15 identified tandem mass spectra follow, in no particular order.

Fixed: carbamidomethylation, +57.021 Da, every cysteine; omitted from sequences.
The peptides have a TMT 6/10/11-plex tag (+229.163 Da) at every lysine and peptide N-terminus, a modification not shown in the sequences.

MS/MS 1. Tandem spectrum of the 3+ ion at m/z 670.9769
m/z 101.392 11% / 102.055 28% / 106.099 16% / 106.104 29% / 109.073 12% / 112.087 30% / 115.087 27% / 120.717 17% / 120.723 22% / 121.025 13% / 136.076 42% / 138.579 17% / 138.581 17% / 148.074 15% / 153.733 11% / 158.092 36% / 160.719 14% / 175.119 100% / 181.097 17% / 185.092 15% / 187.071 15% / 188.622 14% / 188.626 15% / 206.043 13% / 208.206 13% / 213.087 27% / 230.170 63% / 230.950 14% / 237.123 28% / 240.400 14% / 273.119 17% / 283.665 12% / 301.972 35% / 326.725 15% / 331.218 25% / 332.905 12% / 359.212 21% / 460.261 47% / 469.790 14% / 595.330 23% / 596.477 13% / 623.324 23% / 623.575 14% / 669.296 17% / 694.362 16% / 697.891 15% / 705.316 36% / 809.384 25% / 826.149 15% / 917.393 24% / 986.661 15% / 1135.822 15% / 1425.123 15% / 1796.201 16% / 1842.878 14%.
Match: ETYADREPDETANDR
Posterior probability: 0.99
Explained intensity: 46%; Measured neutral mass: 2009.909 Da; Stretches of unproven order: R6-E7, P8-D9, E10-D14
Labelled peaks: 175.119 y1 +R; 705.316 y6; 917.393 y8 +PD; 359.212 b1 +E; 460.261 b2 +T; 623.324 b3 +Y; 694.362 b4 +A; 809.384 b5 +D; 158.092 y1-NH3; 273.119 y2-NH3; 331.218 a1; 595.330 a3; 102.055 imm E; 112.087 imm R-NH3; 136.076 imm Y; 230.170 tag ion

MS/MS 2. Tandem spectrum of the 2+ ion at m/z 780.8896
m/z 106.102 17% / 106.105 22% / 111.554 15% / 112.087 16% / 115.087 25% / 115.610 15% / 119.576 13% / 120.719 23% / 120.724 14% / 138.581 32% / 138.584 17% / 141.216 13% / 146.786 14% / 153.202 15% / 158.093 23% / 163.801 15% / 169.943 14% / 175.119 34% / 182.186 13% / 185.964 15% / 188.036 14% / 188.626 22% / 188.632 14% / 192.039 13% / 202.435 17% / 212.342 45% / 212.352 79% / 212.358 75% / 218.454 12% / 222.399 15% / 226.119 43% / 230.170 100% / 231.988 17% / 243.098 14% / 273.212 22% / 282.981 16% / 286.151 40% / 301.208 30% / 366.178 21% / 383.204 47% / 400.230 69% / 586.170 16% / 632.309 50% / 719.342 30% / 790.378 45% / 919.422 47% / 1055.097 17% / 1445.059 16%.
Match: ASEDSAELEPQR
Posterior probability: 0.99
Explained intensity: 42%; Protein: Jumonji, AT rich interactive domain protein 2 (Jarid2, Q9VT00); Measured neutral mass: 1559.765 Da; Stretches of unproven order: S2-D4, L8-E9, P10-Q11
Labelled peaks: 175.119 y1 +R; 400.230 y3 +PQ; 301.208 b1 +A; 632.309 b4 +SED; 719.342 b5 +S; 790.378 b6 +A; 919.422 b7 +E; 158.093 y1-NH3; 286.151 y2-NH3; 383.204 y3-NH3; 273.212 a1; 112.087 imm R-NH3; 230.170 tag ion

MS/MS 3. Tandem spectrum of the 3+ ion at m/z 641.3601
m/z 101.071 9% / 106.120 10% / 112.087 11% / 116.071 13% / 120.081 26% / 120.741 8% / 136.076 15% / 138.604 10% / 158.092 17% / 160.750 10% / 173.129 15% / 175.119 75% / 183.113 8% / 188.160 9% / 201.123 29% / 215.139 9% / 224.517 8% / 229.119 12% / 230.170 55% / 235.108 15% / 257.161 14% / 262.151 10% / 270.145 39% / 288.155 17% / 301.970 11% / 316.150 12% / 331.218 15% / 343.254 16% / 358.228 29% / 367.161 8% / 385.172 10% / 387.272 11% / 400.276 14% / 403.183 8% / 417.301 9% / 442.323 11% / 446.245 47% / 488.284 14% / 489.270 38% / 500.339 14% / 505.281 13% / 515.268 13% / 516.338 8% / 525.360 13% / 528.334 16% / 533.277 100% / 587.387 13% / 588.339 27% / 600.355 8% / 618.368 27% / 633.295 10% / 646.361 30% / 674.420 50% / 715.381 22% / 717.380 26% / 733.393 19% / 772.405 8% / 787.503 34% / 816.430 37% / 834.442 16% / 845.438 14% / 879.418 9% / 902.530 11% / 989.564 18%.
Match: TDSISTVSDISSIIVR
Posterior probability: 0.99
Explained intensity: 63%; Protein: Small ovary, isoform A (sov, Q9W3W6); Measured neutral mass: 1921.058 Da; Stretches of unproven order: S12-I13, I14-V15
Labelled peaks: 175.119 y1 +R; 387.272 y3 +IV; 587.387 y5 +SI; 674.420 y6 +S; 787.503 y7 +I; 902.530 y8 +D; 989.564 y9 +S; 331.218 b1 +T; 446.245 b2 +D; 533.277 b3 +S; 646.361 b4 +I; 733.393 b5 +S; 834.442 b6 +T; 158.092 y1-NH3; 257.161 y2-NH3; 515.268 b3-H2O; 715.381 b5-H2O; 816.430 b6-H2O; 505.281 a3; 618.368 a4; 173.129 SI-CO internal; 183.113 SI-H2O internal; 201.123 SI internal; 229.119 DI internal; 270.145 SIS-H2O internal; 288.155 SIS internal; 316.150 DSI internal; 403.183 DSIS internal; 112.087 imm R-NH3; 230.170 tag ion

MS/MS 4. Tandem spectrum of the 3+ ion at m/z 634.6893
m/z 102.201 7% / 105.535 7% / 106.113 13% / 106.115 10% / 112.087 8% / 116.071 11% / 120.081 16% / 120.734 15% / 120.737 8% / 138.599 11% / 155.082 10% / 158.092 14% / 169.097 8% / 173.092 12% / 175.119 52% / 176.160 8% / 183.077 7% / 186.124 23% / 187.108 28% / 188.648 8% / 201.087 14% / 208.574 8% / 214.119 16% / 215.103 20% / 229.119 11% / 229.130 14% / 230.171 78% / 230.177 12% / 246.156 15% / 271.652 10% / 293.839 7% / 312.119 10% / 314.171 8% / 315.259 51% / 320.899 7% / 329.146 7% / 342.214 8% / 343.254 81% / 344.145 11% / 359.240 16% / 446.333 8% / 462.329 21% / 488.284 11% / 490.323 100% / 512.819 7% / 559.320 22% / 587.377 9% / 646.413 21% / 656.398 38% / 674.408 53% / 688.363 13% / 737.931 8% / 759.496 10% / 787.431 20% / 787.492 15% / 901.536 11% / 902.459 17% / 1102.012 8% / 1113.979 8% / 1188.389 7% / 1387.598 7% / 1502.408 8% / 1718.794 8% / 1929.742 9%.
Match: LFPSINVDVEAELAR
Posterior probability: 0.99
Explained intensity: 79%; Measured neutral mass: 1901.046 Da; Stretches of unproven order: none
Labelled peaks: 175.119 y1 +R; 246.156 y2 +A; 359.240 y3 +L; 488.284 y4 +E; 559.320 y5 +A; 688.363 y6 +E; 787.431 y7 +V; 902.459 y8 +D; 343.254 b1 +L; 490.323 b2 +F; 587.377 b3 +P; 674.408 b4 +S; 787.492 b5 +I; 901.536 b6 +N; 158.092 y1-NH3; 229.130 y2-NH3; 342.214 y3-NH3; 271.652 y5-NH3^2+; 656.398 b4-H2O; 315.259 a1; 462.329 a2; 646.413 a4; 759.496 a5; 173.092 EA-CO internal; 183.077 EA-H2O internal; 186.124 NV-CO internal; 187.108 VD-CO internal; 201.087 EA internal; 214.119 NV internal; 215.103 VD internal; 229.119 VE internal; 314.171 VDV internal; 329.146 NVD internal; 344.145 DVE internal; 112.087 imm R-NH3; 120.081 imm F; 230.171 tag ion

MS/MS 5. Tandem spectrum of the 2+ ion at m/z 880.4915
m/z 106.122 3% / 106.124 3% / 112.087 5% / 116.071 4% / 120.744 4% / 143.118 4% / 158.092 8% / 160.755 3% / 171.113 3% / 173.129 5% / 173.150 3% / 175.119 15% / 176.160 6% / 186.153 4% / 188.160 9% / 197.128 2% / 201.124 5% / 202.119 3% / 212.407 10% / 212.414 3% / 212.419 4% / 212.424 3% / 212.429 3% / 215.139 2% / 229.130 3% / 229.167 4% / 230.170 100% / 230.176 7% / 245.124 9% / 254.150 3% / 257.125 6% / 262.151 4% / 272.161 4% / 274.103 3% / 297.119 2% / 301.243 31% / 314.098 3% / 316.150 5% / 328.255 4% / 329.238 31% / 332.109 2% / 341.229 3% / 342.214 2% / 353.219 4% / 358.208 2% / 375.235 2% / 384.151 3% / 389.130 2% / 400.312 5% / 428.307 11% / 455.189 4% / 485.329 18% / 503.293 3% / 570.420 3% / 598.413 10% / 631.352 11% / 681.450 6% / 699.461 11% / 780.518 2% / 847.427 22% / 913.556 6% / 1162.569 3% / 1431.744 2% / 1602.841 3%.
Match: VVGITVDSEGAGAISR
Posterior probability: 0.99
Explained intensity: 78%; Protein: DNA replication licensing factor Mcm5 (Mcm5, Q9VGW6); Measured neutral mass: 1758.968 Da; Stretches of unproven order: V6-D7, S8-E9, G10-A11, G12-A13
Labelled peaks: 175.119 y1 +R; 262.151 y2 +S; 375.235 y3 +I; 503.293 y5 +GA; 631.352 y7 +GA; 847.427 y9 +SE; 1162.569 y12 +TVD; 1431.744 y15 +VGI; 329.238 b1 +V; 428.307 b2 +V; 485.329 b3 +G; 598.413 b4 +I; 699.461 b5 +T; 913.556 b7 +VD; 158.092 y1-NH3; 245.124 y2-NH3; 358.208 y3-NH3; 681.450 b5-H2O; 780.518 b6-H2O; 301.243 a1; 400.312 a2; 570.420 a4; 143.118 GI-CO internal; 171.113 GI internal; 173.129 TV-CO internal; 197.128 IT-H2O internal; 201.124 TV internal; 215.139 IT internal; 254.150 GIT-H2O internal; 257.125 GAGA internal; 272.161 GIT internal; 274.103 SEG internal; 314.098 DSE-H2O internal; 316.150 TVD internal; 332.109 DSE internal; 389.130 DSEG internal; 112.087 imm R-NH3; 230.170 tag ion

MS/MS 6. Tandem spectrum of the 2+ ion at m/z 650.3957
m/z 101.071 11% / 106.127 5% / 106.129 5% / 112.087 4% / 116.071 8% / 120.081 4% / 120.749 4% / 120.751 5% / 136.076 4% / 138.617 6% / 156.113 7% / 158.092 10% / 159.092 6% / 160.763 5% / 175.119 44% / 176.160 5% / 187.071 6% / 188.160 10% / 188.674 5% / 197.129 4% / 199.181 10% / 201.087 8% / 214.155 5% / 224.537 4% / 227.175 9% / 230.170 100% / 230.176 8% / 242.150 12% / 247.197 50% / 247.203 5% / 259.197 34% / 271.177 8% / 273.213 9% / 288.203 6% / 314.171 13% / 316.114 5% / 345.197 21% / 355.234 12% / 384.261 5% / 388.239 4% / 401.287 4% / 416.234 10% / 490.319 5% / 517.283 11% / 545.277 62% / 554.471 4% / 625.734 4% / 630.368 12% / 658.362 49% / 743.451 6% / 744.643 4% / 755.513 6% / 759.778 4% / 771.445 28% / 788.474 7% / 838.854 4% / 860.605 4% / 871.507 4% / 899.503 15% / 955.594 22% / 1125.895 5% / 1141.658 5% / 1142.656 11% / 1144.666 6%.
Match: DAEILQLIR
Posterior probability: 0.99
Explained intensity: 60%; Protein: Toutatis, isoform E (tou, A8DYA3); Measured neutral mass: 1298.777 Da; Stretches of unproven order: none
Labelled peaks: 175.119 y1 +R; 288.203 y2 +I; 401.287 y3 +L; 755.513 y6 +ILQ; 955.594 y8 +AE; 345.197 b1 +D; 416.234 b2 +A; 545.277 b3 +E; 658.362 b4 +I; 771.445 b5 +L; 899.503 b6 +Q; 158.092 y1-NH3; 271.177 y2-NH3; 384.261 y3-NH3; 388.239 a2; 517.283 a3; 630.368 a4; 743.451 a5; 871.507 a6; 314.171 AEI internal; 355.234 ILQ internal; 101.071 imm Q; 112.087 imm R-NH3; 230.170 tag ion

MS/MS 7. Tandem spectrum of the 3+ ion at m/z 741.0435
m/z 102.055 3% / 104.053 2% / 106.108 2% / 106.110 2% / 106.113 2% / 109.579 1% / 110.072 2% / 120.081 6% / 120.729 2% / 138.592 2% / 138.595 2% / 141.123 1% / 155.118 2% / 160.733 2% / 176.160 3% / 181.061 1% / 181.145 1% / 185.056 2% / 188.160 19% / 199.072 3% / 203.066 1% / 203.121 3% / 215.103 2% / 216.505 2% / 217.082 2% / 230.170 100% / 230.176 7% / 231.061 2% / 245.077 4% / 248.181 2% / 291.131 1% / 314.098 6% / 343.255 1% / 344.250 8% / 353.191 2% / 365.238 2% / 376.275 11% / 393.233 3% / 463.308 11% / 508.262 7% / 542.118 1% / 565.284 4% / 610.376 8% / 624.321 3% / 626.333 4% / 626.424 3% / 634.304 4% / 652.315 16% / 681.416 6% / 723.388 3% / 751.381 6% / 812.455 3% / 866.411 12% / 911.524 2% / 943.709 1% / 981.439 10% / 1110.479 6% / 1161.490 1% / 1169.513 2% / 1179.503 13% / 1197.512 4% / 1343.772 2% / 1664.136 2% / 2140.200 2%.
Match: YDGSVDDESIVMAFSK
Posterior probability: 0.99
Explained intensity: 69%; Protein: DNA topoisomerase 2 (Top2, P15348); Measured neutral mass: 2220.109 Da; Stretches of unproven order: none
Labelled peaks: 376.275 y1 +K; 463.308 y2 +S; 610.376 y3 +F; 681.416 y4 +A; 812.455 y5 +M; 911.524 y6 +V; 393.233 b1 +Y; 508.262 b2 +D; 565.284 b3 +G; 652.315 b4 +S; 751.381 b5 +V; 866.411 b6 +D; 981.439 b7 +D; 1110.479 b8 +E; 1197.512 b9 +S; 634.304 b4-H2O; 1179.503 b9-H2O; 365.238 a1; 624.321 a4; 723.388 a5; 1169.513 a9; 102.055 imm E; 104.053 imm M; 120.081 imm F; 230.170 tag ion

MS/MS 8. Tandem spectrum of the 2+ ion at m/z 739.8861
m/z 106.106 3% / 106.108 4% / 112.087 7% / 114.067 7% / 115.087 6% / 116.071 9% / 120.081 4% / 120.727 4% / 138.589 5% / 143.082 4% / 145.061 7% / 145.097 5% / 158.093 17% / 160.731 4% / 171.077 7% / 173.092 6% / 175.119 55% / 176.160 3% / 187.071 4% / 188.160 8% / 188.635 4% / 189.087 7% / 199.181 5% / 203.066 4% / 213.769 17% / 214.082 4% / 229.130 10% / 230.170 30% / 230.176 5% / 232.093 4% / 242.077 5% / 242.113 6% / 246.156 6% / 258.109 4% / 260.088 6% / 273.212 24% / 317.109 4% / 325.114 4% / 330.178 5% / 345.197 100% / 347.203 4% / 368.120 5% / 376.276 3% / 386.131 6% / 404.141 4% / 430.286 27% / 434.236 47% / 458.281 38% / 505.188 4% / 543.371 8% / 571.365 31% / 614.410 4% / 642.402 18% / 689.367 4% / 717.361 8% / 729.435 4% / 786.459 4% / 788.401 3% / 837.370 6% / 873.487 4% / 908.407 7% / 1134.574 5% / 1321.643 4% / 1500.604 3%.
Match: DLLASGSGDSTAR
Posterior probability: 0.99
Explained intensity: 74%; Protein: F-box-like/WD repeat-containing protein ebi (ebi, Q95RJ9); Measured neutral mass: 1477.758 Da; Stretches of unproven order: G8-D9
Labelled peaks: 175.119 y1 +R; 246.156 y2 +A; 347.203 y3 +T; 434.236 y4 +S; 837.370 y9; 908.407 y10 +A; 1134.574 y12 +LL; 345.197 b1 +D; 458.281 b2 +L; 571.365 b3 +L; 642.402 b4 +A; 729.435 b5 +S; 786.459 b6 +G; 873.487 b7 +S; 158.093 y1-NH3; 229.130 y2-NH3; 330.178 y3-NH3; 430.286 a2; 543.371 a3; 614.410 a4; 145.061 SG internal; 145.097 TA-CO internal; 171.077 ST-H2O internal; 173.092 TA internal; 189.087 ST internal; 203.066 DS internal; 214.082 SGS-H2O internal; 232.093 SGS internal; 242.077 SGD-H2O internal; 260.088 SGD internal; 317.109 GSGD internal; 112.087 imm R-NH3; 230.170 tag ion

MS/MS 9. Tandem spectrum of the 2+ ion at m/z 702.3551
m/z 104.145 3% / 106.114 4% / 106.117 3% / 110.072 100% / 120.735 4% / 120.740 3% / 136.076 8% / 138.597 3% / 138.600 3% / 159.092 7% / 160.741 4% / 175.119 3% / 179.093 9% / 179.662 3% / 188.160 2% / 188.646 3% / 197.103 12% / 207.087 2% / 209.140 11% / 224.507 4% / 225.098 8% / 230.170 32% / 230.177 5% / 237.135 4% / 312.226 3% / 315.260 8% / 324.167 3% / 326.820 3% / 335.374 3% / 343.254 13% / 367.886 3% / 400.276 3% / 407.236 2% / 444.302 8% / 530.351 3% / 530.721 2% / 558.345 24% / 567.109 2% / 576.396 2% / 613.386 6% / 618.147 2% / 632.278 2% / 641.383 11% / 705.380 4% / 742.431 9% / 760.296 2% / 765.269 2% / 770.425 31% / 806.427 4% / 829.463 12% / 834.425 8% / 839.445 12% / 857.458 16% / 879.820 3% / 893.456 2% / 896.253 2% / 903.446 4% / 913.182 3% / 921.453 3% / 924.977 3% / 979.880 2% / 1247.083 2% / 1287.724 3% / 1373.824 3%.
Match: ITNM(+15.99)ESHVID
Posterior probability: 0.98
Explained intensity: 58%; Measured neutral mass: 1402.696 Da; Stretches of unproven order: H7-D10
Labelled peaks: 343.254 b1 +I; 444.302 b2 +T; 558.345 b3 +N; 705.380 b4 +M(+15.99); 834.425 b5 +E; 921.453 b6 +S; 641.383 b4-CH4SO; 770.425 b5-CH4SO; 857.458 b6-CH4SO; 903.446 b6-H2O; 315.260 a1; 530.351 a3; 806.427 a5; 893.456 a6; 324.167 SHV internal; 110.072 imm H; 230.170 tag ion

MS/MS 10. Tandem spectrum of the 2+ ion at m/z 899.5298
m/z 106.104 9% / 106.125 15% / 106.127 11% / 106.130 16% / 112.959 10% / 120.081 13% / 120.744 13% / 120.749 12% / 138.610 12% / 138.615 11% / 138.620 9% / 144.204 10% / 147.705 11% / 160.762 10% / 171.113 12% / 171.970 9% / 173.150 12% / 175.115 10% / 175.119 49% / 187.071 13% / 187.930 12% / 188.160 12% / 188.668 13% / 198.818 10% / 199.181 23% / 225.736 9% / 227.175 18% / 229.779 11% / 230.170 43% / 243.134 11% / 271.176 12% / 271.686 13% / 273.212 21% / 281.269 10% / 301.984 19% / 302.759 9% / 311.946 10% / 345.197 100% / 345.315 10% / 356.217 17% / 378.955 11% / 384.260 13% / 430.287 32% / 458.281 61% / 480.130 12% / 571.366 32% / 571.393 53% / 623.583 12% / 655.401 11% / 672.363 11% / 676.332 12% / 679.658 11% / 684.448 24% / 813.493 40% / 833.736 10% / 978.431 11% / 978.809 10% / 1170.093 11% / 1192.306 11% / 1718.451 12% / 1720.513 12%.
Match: DLILELEGDAVLLR
Posterior probability: 0.99
Explained intensity: 45%; Protein: GTPase-GDP dissociation stimulator vimar (vimar, A1Z6S7); Measured neutral mass: 1797.045 Da; Stretches of unproven order: L6-D9, A10-L13
Labelled peaks: 175.119 y1 +R; 571.393 y5; 345.197 b1 +D; 458.281 b2 +L; 571.366 b3 +I; 684.448 b4 +L; 813.493 b5 +E; 271.176 y2-NH3; 384.260 y3-NH3; 430.287 a2; 356.217 ILE internal; 230.170 tag ion

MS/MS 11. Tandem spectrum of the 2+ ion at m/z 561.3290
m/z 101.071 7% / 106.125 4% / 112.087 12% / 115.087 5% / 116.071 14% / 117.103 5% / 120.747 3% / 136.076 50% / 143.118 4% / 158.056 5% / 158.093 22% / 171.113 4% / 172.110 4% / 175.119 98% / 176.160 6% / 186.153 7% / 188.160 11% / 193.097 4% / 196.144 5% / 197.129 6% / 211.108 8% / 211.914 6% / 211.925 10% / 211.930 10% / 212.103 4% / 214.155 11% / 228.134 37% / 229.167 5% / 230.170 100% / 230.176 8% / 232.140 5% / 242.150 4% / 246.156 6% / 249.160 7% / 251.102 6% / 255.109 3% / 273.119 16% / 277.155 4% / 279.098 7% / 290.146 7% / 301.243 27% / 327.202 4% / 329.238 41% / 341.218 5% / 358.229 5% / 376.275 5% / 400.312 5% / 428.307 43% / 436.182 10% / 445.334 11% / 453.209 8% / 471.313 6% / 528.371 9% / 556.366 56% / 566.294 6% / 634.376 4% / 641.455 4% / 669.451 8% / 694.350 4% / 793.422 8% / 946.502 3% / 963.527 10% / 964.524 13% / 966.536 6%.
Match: VVQIYDR
Posterior probability: 0.99
Explained intensity: 74%; Measured neutral mass: 1120.643 Da; Stretches of unproven order: none
Labelled peaks: 175.119 y1 +R; 290.146 y2 +D; 453.209 y3 +Y; 566.294 y4 +I; 694.350 y5 +Q; 793.422 y6 +V; 329.238 b1 +V; 428.307 b2 +V; 556.366 b3 +Q; 669.451 b4 +I; 158.093 y1-NH3; 273.119 y2-NH3; 436.182 y3-NH3; 301.243 a1; 400.312 a2; 528.371 a3; 641.455 a4; 214.155 QI-CO internal; 228.134 VQ internal; 242.150 QI internal; 249.160 IY-CO internal; 251.102 YD-CO internal; 277.155 IY internal; 279.098 YD internal; 341.218 VQI internal; 101.071 imm Q; 112.087 imm R-NH3; 136.076 imm Y; 230.170 tag ion

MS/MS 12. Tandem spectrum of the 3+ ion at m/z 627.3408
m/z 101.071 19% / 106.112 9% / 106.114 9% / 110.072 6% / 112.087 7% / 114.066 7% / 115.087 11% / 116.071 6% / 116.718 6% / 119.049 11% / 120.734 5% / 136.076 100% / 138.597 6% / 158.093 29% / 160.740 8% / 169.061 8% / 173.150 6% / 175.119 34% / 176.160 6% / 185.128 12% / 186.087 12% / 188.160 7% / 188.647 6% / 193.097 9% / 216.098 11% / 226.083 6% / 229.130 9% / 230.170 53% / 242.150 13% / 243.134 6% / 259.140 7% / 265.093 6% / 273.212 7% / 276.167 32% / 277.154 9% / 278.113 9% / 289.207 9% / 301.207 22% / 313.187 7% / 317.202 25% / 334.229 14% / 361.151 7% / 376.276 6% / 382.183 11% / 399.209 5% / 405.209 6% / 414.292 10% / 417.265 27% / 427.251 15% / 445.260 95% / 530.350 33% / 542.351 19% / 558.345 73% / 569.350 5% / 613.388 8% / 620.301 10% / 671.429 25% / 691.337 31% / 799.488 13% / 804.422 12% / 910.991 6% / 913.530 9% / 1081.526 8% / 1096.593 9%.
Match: SQILQGGYLASQETR
Posterior probability: 0.99
Explained intensity: 72%; Measured neutral mass: 1879.001 Da; Stretches of unproven order: S11-Q12
Labelled peaks: 175.119 y1 +R; 276.167 y2 +T; 405.209 y3 +E; 620.301 y5 +SQ; 691.337 y6 +A; 804.422 y7 +L; 1081.526 y10 +GGY; 317.202 b1 +S; 445.260 b2 +Q; 558.345 b3 +I; 671.429 b4 +L; 799.488 b5 +Q; 913.530 b7 +GG; 158.093 y1-NH3; 259.140 y2-NH3; 427.251 b2-H2O; 289.207 a1; 417.265 a2; 530.350 a3; 185.128 LA internal; 186.087 QG internal; 216.098 SQ internal; 242.150 QI internal; 277.154 YL internal; 278.113 GGY internal; 101.071 imm Q; 112.087 imm R-NH3; 136.076 imm Y; 230.170 tag ion

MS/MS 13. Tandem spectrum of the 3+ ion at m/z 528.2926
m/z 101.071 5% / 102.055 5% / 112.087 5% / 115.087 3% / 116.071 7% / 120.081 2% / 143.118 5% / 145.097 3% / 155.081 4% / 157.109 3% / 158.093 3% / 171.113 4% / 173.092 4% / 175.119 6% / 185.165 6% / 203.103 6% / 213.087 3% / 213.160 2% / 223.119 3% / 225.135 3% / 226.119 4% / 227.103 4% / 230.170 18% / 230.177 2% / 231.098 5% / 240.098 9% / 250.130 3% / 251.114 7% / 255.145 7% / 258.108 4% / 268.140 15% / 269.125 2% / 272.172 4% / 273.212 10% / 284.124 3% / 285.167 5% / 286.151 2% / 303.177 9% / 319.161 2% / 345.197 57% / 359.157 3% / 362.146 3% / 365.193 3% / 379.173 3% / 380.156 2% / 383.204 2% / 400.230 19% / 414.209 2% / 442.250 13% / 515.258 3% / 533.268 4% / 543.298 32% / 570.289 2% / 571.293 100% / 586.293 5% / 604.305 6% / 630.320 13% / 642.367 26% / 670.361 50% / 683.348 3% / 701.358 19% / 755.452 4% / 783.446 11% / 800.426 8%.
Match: DPEVLVATEQRP
Posterior probability: 0.99
Explained intensity: 81%; Protein: Proteasome subunit alpha type-1 (Prosalpha6, P12881); Measured neutral mass: 1581.856 Da; Stretches of unproven order: T8-E9
Labelled peaks: 116.071 y1 +P; 272.172 y2 +R; 400.230 y3 +Q; 630.320 y5 +TE; 701.358 y6 +A; 800.426 y7 +V; 345.197 b1 +D; 442.250 b2 +P; 571.293 b3 +E; 670.361 b4 +V; 783.446 b5 +L; 255.145 y2-NH3; 383.204 y3-NH3; 683.348 y6-H2O; 543.298 a3; 642.367 a4; 755.452 a5; 143.118 VA-CO internal; 145.097 AT-CO internal; 155.081 AT-H2O internal; 171.113 VA internal; 173.092 AT internal; 185.165 VL-CO internal; 203.103 TE-CO internal; 213.087 TE-H2O internal; 213.160 VL internal; 227.103 PE internal; 231.098 TE internal; 240.098 EQ-H2O internal; 258.108 EQ internal; 285.167 QR internal; 359.157 TEQ internal; 414.209 EQR internal; 515.258 TEQR internal; 101.071 imm Q; 102.055 imm E; 112.087 imm R-NH3; 230.170 tag ion

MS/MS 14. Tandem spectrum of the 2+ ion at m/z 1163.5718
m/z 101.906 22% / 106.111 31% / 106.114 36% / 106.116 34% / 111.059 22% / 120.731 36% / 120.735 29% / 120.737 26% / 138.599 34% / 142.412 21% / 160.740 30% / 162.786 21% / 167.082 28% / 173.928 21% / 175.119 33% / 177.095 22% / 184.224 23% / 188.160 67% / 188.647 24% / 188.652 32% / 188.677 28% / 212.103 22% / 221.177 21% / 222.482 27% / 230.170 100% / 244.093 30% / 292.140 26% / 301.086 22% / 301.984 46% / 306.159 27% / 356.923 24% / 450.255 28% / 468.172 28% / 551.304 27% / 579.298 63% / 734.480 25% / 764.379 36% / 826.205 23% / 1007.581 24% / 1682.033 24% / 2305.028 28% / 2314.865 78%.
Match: YGEANFGLPNGTDLNEVMR
Posterior probability: 0.90
Explained intensity: 23%; Protein: ATP-dependent chromatin assembly factor large subunit (Acf, Q9V9T4); Measured neutral mass: 2325.129 Da; Stretches of unproven order: Y1-G2, A4-N5, F6-V17
Labelled peaks: 175.119 y1 +R; 306.159 y2 +M; 450.255 b2 +YG; 579.298 b3 +E; 764.379 b5 +AN; 551.304 a3; 230.170 tag ion

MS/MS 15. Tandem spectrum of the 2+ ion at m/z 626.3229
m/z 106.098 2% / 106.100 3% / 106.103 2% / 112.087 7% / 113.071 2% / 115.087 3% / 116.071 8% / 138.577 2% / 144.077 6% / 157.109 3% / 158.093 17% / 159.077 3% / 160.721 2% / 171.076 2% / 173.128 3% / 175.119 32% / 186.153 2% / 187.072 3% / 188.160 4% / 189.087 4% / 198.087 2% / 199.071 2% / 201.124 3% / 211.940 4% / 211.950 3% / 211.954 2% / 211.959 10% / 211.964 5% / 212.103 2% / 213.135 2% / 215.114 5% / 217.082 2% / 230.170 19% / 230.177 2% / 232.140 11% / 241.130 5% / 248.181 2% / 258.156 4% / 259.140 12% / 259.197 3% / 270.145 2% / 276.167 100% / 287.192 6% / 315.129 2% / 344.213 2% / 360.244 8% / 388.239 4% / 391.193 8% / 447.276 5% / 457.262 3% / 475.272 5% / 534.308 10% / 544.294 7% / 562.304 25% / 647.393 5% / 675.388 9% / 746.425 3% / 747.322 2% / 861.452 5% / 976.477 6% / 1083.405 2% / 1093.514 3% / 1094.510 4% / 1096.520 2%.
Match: GTSSLADDTR
Posterior probability: 0.99
Explained intensity: 74%; Protein: GEO07746p1 (Pfdn1, Q9VMH8); Measured neutral mass: 1250.631 Da; Stretches of unproven order: none
Labelled peaks: 175.119 y1 +R; 276.167 y2 +T; 391.193 y3 +D; 287.192 b1 +G; 388.239 b2 +T; 475.272 b3 +S; 562.304 b4 +S; 675.388 b5 +L; 746.425 b6 +A; 861.452 b7 +D; 976.477 b8 +D; 157.109 y1-H2O; 158.093 y1-NH3; 258.156 y2-H2O; 259.140 y2-NH3; 457.262 b3-H2O; 544.294 b4-H2O; 259.197 a1; 360.244 a2; 447.276 a3; 534.308 a4; 647.393 a5; 159.077 AD-CO internal; 171.076 TS-H2O internal; 173.128 SL-CO internal; 187.072 AD internal; 189.087 TS internal; 199.071 DT-H2O internal; 201.124 SL internal; 217.082 DT internal; 112.087 imm R-NH3; 230.170 tag ion

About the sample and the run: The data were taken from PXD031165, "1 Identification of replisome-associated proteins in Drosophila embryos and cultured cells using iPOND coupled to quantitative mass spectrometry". The sample originates from Drosophila melanogaster. Recorded for this sample: material: whole embryos; time: 3-5 h after egg laying (post-MZT); extract: iPOND streptavidin pull-down of EdU-labelled nascent chromatin; multiplexed conditions: EdU pulse and thymidine chase replicates. Proteins were cut into peptides with trypsin. Frag. method: HCD.